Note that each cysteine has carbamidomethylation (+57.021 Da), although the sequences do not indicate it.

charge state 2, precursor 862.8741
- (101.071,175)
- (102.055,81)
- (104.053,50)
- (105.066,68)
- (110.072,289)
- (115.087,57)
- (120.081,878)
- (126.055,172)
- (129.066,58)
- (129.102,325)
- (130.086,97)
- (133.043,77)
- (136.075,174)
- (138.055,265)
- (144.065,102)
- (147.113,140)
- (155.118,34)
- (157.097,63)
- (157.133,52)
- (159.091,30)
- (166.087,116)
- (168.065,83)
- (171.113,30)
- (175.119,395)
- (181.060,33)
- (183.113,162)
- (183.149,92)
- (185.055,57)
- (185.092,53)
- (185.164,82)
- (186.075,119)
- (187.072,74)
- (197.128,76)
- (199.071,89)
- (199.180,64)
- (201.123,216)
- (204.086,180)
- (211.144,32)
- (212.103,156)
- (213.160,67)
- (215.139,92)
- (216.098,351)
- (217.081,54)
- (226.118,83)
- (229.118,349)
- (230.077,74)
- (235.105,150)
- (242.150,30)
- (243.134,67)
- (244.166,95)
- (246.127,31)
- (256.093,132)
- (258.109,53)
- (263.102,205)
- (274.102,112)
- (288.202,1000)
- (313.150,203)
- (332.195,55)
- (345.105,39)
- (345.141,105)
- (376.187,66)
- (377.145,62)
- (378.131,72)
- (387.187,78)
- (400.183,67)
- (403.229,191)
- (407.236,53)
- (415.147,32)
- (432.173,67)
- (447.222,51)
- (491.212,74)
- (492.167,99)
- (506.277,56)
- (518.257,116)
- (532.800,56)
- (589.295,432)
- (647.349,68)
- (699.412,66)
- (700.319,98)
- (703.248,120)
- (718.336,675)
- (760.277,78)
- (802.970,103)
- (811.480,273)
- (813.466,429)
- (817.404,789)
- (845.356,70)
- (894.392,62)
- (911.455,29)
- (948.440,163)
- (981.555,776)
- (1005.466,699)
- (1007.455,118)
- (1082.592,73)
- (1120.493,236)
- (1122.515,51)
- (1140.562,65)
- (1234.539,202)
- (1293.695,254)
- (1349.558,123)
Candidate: LDFDNDGMVEADDLR
Assignment confidence: confident, 99%
Mods: none
Elemental formula: C71H109N19O29S
Intensity explained: 48%
Bond coverage: 13 of 14
Protein: Dynein axonemal heavy chain 7 (DNAH7, Q8WXX0)
Residues: 2252-2266
Species: Homo sapiens
Measured neutral mass: 1723.734 Da
Peak identities:
  288.20 y2
  120.08 Imm-F
  817.40 y7
  1005.47 y9
  718.34 y6
  589.30 y5
  175.12 y1
  229.12 b2
  1120.49 y10
  201.12 a2
  263.10 int(DF)
  1234.54 y11
  403.23 y3
  948.44 y8
  235.11 int(DF-CO)
  1349.56 y12
  518.26 y4
  700.32 y6-H2O
  102.06 Imm-E
  760.28 b7-NH3
  230.08 int(DN)
  491.21 b4
  187.07 int(AD)
  378.13 int(DFD)
  376.19 b3
  377.15 int(FDN)
  104.05 Imm-M
  345.11 int(DND)
Looks chimeric with: SQESPNTPAPPLSMLR/2 at m/z 862.94, with b2 216.10, b3 345.14, b4 432.17, y4 506.28, y7 813.47, y9 981.56, y12 1293.70

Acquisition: The specimen is from Homo sapiens. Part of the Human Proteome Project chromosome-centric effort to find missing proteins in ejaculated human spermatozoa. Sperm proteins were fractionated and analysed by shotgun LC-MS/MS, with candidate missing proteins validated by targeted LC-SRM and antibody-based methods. The sample: material: ejaculated spermatozoa. Digestion of the proteins employed trypsin. Fragmentation was carried out by HCD.